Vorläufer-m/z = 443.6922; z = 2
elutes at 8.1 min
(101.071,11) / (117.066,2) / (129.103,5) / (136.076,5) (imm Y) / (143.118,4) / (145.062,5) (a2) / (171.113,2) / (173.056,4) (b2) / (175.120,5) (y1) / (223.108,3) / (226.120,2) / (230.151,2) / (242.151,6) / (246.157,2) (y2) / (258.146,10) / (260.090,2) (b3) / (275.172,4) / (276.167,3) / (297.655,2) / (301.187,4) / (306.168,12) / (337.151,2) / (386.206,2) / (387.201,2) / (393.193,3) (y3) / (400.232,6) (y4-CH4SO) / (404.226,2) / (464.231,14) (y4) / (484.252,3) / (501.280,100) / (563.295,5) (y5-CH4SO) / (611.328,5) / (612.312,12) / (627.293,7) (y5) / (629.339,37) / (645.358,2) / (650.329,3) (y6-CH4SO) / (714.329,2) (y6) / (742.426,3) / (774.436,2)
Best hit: DGSYAM(+15.99)AR
Confidence: 99%
Other contenders: none
Mods: oxidation on M6 | Calculated monoisotopic mass: 885.3651 Da | Error: +5.4 ppm | Matched intensity: 21% | Bond coverage: 6 of 7 | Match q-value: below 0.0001 | From protein: Phosphate-binding protein (pstS, Q728X5) | Location: 224-231 | Species: Nitratidesulfovibrio vulgaris | Stretches of unproven order: D1-G2
Likely interfering peptide: SGIQPQTR (2+), giving b3 at 258.146 | y2 at 276.167 | b4 at 386.206 | y3 at 404.226 | y4 at 501.280 | y5 at 629.339 | y6 at 742.426

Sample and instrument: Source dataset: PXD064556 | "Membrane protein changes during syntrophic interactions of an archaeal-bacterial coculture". The study covers Nitratidesulfovibrio vulgaris str. Hildenborough and Methanococcus maripaludis S2. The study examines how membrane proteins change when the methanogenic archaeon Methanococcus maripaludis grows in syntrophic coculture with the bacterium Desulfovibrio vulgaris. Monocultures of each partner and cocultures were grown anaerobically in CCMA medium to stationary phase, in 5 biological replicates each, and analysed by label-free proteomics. Recorded for this sample: material: whole cells; medium: CCMA medium, anaerobic, 37 °C; time: stationary phase. Proteins were digested with trypsin. Fragment spectra were generated by HCD and measured on Orbitrap Exploris 480.